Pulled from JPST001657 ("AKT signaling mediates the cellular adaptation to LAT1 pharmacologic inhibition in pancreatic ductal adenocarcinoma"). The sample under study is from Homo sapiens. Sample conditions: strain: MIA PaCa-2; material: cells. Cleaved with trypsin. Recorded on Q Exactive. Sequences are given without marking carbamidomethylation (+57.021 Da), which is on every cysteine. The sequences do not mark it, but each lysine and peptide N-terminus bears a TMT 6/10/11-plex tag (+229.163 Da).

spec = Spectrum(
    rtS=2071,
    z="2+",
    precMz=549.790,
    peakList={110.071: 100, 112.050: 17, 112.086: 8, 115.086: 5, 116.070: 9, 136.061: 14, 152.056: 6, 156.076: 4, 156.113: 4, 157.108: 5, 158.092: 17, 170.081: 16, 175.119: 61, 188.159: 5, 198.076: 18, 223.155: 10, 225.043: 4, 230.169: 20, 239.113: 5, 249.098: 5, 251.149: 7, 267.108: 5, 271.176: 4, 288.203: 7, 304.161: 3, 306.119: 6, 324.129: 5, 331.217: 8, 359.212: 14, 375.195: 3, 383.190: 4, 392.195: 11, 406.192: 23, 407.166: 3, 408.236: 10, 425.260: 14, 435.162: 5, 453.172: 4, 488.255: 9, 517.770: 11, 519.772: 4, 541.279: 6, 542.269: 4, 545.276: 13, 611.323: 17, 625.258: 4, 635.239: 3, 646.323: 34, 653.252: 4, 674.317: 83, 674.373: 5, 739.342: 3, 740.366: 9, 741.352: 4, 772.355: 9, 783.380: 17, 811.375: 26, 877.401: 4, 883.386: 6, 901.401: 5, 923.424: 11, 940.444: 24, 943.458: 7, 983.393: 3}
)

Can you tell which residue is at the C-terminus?
Arginine [R].

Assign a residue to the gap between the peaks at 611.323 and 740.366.
The distance between the peaks is 129.043, which fits the residue mass of glutamate (E), 129.043.

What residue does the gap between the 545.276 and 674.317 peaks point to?
The step is 129.041; glutamate (E) has residue mass 129.043 and matches it.

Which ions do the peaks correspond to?
y1 +R at 175.119 | y2 +I at 288.203 | y3 +H at 425.260 | y5 +GE at 611.323 | y6 +E at 740.366 | b1 +E at 359.212 | b2 +E at 488.255 | b3 +G at 545.276 | b4 +E at 674.317 | b5 +H at 811.375 | b5^2+ at 406.192 | y1-H2O at 157.108 | y1-NH3 at 158.092 | y2-NH3 at 271.176 | y3-NH3 at 408.236 | a1 at 331.217 | a4 at 646.323 | a5 at 783.380 | parent-NH3^2+ at 541.279 | int(HI-CO) at 223.155 | int(EH-CO) at 239.113 | int(EH-H2O) at 249.098 | int(HI) at 251.149 | int(EH) at 267.108 | int(GEH-H2O) at 306.119 | int(GEH) at 324.129 | int(EGEH) at 453.172 | immonium H at 110.071 | immonium R-NH3 at 112.086 | cleaved tag at 230.169

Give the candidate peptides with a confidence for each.
EEGEHIR
P(correct): 0.99
Other candidates: n/a